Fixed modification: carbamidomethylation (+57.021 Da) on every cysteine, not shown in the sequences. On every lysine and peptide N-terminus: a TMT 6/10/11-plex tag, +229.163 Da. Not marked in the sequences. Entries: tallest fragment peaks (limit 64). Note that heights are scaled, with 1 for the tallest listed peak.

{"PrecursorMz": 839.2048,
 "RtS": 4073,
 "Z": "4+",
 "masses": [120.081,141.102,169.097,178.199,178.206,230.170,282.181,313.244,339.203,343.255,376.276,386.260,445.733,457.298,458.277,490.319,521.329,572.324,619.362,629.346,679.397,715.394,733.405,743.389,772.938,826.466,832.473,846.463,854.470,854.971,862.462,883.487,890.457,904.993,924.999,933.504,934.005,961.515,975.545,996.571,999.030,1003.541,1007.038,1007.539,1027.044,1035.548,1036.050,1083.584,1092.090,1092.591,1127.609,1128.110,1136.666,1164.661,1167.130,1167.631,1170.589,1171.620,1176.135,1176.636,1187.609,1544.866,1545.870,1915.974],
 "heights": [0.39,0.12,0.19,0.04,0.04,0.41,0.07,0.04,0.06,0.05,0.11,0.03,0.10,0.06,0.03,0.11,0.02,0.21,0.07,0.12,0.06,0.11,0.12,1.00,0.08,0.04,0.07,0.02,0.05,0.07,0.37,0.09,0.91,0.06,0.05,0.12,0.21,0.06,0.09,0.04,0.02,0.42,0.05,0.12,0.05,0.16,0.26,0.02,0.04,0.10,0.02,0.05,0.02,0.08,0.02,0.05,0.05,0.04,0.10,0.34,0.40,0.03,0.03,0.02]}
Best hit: LNDGNFIPALGFGTYKPEEVNENK
Confidence: firm
Mods: only the fixed ones
Elemental formula: C144[13C]12H240N33[15N]3O45
Theoretical neutral mass: 3352.7912 Da
Intensity explained: 88%
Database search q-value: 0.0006
Measured neutral mass: 3352.790 Da
Residues whose order the peaks leave open: P17-E18
Peak identities:
120.08 → immonium F
141.10 → internal-PA-CO
169.10 → internal-PA
230.17 → whole tag
282.18 → internal-IPA
339.20 → internal-PALG
343.26 → b1
376.28 → y1
457.30 → b2
490.32 → y2
521.33 → internal-YK
572.32 → b3
619.36 → y3
629.35 → b4
679.40 → internal-GTYK
715.39 → y4-H2O
733.41 → y4
743.39 → b5
772.94 → y9²⁺
832.47 → y5
854.47 → y10²⁺
854.97 → y10²⁺+i
862.46 → a6
890.46 → b6
904.99 → y11²⁺
925.00 → y12-NH3²⁺
933.50 → y12²⁺
934.01 → y12²⁺+i
961.52 → y6
975.55 → a7
1003.54 → b7
1007.04 → y13²⁺
1007.54 → y13²⁺+i
1027.04 → y14-NH3²⁺
1035.55 → y14²⁺
1036.05 → y14²⁺+i
1092.09 → y15²⁺
1092.59 → y15²⁺+i
1127.61 → y16²⁺
1128.11 → y16²⁺+i
1167.13 → y17-H2O²⁺
1167.63 → y17-NH3²⁺
1170.59 → y8-NH3
1171.62 → b9
1176.14 → y17²⁺
1187.61 → y8
1544.87 → y9
1545.87 → y9+i

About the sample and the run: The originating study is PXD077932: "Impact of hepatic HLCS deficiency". Origin (species): Mus musculus. Conditions of this sample: run type: fraction series; material: liver; genotype: Hlcs floxed; time: 24 h fasted; tmt mix: eGFP-injected control and iCre-injected Hlcs liver knockout; fraction: 11. The digest was prepared with trypsin. The instrument in this experiment was Orbitrap Fusion Lumos; ions were fragmented by HCD.